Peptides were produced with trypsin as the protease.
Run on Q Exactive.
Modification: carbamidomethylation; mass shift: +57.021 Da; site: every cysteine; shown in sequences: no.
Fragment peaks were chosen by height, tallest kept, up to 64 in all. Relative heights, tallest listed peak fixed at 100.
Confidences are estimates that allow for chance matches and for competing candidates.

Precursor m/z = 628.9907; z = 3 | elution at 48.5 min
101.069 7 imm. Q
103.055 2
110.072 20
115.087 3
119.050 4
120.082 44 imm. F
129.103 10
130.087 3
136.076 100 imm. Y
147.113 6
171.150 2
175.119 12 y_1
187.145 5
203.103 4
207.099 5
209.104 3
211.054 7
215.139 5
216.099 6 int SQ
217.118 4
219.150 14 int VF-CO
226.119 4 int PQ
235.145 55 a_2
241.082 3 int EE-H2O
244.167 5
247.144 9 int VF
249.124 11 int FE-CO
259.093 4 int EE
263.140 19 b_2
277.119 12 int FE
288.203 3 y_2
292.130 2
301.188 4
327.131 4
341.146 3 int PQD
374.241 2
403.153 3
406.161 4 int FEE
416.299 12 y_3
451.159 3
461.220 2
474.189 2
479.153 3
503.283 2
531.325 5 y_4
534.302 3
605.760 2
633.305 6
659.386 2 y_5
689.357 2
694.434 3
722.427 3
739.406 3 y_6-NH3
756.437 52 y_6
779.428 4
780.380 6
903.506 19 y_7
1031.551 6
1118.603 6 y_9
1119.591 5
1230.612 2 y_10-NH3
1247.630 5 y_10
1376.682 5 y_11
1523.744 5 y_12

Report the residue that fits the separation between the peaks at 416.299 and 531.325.
Observed 115.026, residue mass 115.027, matched to aspartate (D).

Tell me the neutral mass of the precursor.
Taking the proton mass 1.00728 off the m/z and then multiplying by 3 gives 1883.950 Da.

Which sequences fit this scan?
YVVFEESQFPQDKIR
Estimated probability: 0.99

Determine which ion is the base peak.
The ion imm. Y gives the peak at m/z 136.076; it corresponds to the immonium ion of tyrosine.

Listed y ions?
y1, y2, y3, y4, y5, y6, y7, y9, y10, y11 and y12.